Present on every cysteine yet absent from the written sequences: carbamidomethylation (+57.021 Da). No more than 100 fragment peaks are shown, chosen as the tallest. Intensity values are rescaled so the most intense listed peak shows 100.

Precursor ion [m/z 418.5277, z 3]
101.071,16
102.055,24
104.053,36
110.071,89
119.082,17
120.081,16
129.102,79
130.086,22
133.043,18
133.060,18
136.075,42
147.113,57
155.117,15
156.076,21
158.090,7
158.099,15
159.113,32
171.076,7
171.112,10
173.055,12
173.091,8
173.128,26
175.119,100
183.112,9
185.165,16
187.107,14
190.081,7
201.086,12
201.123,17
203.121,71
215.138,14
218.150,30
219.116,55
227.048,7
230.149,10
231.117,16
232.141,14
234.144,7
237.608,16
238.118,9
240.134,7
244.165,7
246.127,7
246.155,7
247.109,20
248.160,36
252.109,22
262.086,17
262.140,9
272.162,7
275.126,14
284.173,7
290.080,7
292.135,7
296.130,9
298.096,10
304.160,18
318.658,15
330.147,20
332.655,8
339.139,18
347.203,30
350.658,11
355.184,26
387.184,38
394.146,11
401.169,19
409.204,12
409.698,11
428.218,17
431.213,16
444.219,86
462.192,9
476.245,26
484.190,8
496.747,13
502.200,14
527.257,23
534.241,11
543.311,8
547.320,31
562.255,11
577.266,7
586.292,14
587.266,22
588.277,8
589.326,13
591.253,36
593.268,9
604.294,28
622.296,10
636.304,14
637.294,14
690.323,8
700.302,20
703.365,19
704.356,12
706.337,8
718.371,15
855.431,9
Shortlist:
  TCHHELETAR (confidence 99%)
PTMs: only the fixed ones; Molecular formula: C50H80N18O18S; Intensity explained: 19%; Bond coverage: 8 of 9; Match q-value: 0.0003; Cleavage: one end was not made by the enzyme; Residues the ladder does not order: T1-C2
Interpreted peaks:
mz,ion
102.055,imm(E)
110.071,imm(H)
133.043,imm(C(cam))
158.090,y1-NH3
175.119,y1
246.155,y2
262.086,b2
347.203,y3
428.218,y7++
476.245,y4
496.747,y8++
589.326,y5
718.371,y6
855.431,y7

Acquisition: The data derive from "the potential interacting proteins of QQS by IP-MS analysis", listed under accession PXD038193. The sample material stems from Arabidopsis thaliana. Sample details: material: anthers; time: flower stage 12-15; genotype: wild type; extract: anti-FLAG immunoprecipitation. Proteolytic enzyme: trypsin. Note that the data were acquired on LTQ with HCD fragmentation.